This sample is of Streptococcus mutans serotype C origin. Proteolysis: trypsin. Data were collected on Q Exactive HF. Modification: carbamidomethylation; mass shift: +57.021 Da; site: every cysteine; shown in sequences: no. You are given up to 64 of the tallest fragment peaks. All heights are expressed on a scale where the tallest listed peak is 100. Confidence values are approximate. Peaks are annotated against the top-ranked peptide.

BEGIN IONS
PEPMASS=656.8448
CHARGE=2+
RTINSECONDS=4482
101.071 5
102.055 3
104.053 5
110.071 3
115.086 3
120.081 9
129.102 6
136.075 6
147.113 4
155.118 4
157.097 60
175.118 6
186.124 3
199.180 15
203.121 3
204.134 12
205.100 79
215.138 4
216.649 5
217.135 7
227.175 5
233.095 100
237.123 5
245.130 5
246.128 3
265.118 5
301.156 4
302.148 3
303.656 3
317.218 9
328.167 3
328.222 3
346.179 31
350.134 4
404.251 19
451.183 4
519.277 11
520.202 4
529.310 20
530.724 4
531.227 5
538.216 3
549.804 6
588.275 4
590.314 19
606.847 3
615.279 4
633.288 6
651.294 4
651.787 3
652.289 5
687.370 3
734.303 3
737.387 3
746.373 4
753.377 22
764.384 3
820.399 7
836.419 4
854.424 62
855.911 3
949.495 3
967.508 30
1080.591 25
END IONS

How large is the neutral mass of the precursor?
(m/z − 1.00728) × 2 = 1311.675 Da.

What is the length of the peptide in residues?
12 amino acid residues.

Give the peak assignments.
147.11 = y1+ +K, 204.13 = y2+ +G, 317.22 = y3+ +L, 404.25 = y4+ +S, 519.28 = y5+ +D, 590.31 = y6+ +A, 753.38 = y7+ +Y, 854.42 = y8+ +T, 967.51 = y9+ +I, 1080.59 = y10+ +L, 233.10 = b2+ +TM, 346.18 = b3+ +L, 129.10 = y1-H2O+, 186.12 = y2-H2O+, 836.42 = y8-H2O+, 949.50 = y9-H2O+, 328.17 = b3-H2O+, 205.10 = a2+, 199.18 = LI-CO internal, 215.14 = IT internal, 217.14 = ML-CO internal, 227.18 = LI internal, 237.12 = TY-CO internal, 245.13 = ML internal, 265.12 = TY internal, 328.22 = LIT internal, 350.13 = YAD internal, 451.18 = TYAD internal, 104.05 = immonium M, 136.08 = immonium Y

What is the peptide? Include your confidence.
TMLITYADSLGK (99%)

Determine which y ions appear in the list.
y1, y2, y3, y4, y5, y6, y7, y8, y9 and y10.

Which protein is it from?
Sucrose phosphorylase (gtfA, P10249), residues 7 to 18.

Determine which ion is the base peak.
Peak m/z 233.095 -> b2+: the first 2 residues (TM), charge 1+.